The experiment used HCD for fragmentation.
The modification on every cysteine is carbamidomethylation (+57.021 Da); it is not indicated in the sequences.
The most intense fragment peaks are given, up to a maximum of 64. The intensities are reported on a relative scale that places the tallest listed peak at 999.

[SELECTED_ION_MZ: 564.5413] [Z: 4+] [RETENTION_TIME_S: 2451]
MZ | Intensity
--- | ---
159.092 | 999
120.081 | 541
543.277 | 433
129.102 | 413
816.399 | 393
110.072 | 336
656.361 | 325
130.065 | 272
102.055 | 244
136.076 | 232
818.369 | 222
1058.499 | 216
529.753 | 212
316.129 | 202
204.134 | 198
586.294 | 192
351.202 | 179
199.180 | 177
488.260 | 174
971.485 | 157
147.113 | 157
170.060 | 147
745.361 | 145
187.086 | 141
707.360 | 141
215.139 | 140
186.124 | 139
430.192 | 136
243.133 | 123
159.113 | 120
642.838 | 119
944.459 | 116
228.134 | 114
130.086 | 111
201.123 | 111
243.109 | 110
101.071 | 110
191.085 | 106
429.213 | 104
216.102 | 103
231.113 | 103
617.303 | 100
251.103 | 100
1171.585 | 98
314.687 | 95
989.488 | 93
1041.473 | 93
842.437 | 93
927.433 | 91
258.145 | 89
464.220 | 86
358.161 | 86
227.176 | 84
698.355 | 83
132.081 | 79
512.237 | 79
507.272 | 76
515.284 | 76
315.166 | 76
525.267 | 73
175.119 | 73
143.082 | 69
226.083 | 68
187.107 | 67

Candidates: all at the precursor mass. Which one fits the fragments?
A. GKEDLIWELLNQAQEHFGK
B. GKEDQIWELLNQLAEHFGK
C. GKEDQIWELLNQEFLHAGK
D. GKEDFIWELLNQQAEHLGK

GKEDLIWELLNQAQEHFGK, candidate A. Count the b and y ions that match: 21 for A, 9 for B, 6 for C and 6 for D.

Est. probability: 99%
Peak labels: 101.071 Q immonium, 102.055 E immonium, 110.072 H immonium, 120.081 F immonium, 129.102 y1-H2O, 130.086 y1-NH3, 147.113 y1, 159.092 W immonium, 186.124 b2, 187.107 y2-NH3, 199.180 LI-CO internal, 204.134 y2, 215.139 EL-CO internal, 227.176 LI internal, 228.134 LN internal, 243.109 NQ internal, 243.133 EL internal, 258.145 KE internal, 315.166 b3, 316.129 WE internal, 351.202 y3, 358.161 EDL internal, 429.213 IWE internal, 430.192 b4, 464.220 y8-NH3++, 488.260 y4, 515.284 a5, 525.267 b5-H2O, 529.753 y9++, 543.277 b5, 586.294 y10++, 617.303 y5, 642.838 y11++, 656.361 b6, 698.355 y12-H2O++, 707.360 y12++, 745.361 y6, 816.399 y7, 842.437 b7, 927.433 y8-NH3, 944.459 y8, 971.485 b8, 1041.473 y9-NH3, 1058.499 y9, 1171.585 y10